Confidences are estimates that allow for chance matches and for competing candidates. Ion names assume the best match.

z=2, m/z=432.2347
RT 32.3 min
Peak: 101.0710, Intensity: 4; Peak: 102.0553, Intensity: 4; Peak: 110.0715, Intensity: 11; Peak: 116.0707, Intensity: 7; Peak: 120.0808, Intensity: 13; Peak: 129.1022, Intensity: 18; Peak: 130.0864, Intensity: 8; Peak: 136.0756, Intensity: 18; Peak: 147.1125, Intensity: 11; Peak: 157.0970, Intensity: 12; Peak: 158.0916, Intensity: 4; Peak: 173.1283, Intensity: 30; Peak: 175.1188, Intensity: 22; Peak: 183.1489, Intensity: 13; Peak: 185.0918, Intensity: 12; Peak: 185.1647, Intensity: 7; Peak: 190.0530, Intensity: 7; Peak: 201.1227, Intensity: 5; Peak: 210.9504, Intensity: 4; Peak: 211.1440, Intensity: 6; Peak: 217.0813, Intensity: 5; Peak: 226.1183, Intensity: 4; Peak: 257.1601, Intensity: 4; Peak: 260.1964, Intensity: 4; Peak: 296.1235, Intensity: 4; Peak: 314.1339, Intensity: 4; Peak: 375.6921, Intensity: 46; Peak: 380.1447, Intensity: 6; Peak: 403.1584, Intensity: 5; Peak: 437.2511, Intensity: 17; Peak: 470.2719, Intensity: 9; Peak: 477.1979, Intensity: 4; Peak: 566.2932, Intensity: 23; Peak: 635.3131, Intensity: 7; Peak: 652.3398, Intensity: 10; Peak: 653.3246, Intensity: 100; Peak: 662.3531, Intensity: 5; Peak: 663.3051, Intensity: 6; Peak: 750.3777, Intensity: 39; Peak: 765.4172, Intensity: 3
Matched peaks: 175.1188 y1; 437.2511 y3; 566.2932 y4; 653.3246 y5; 750.3777 y6; 375.6921 y6(2+); 211.1440 b2; 158.0916 y1-17; 257.1601 y2-17; 635.3131 y5-18; 183.1489 a2; 157.0970 int. PS-28; 185.0918 int. PS; 217.0813 int. SE; 296.1235 int. PSE-18; 314.1339 int. PSE; 380.1447 int. SEY; 477.1979 int. PSEY; 102.0553 Imm-E; 136.0756 Imm-Y
Peptide: LPSEYVR
ID confidence: 99%
PTMs: none
Formula: C39H62N10O12
Monoisotopic mass: 862.4549 Da
Error: -0.0 ppm
Backbone bonds with an ion: 5 of 6
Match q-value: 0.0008
Source protein: Nuclear RNA export factor 2 (nxf2, Q9VV73)
Residues: 541-547
Order taken from the database: Y5-V6

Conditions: Species sampled: Drosophila melanogaster. Proteins were subjected to digestion with trypsin. MS/MS on Q Exactive, fragmentation by HCD.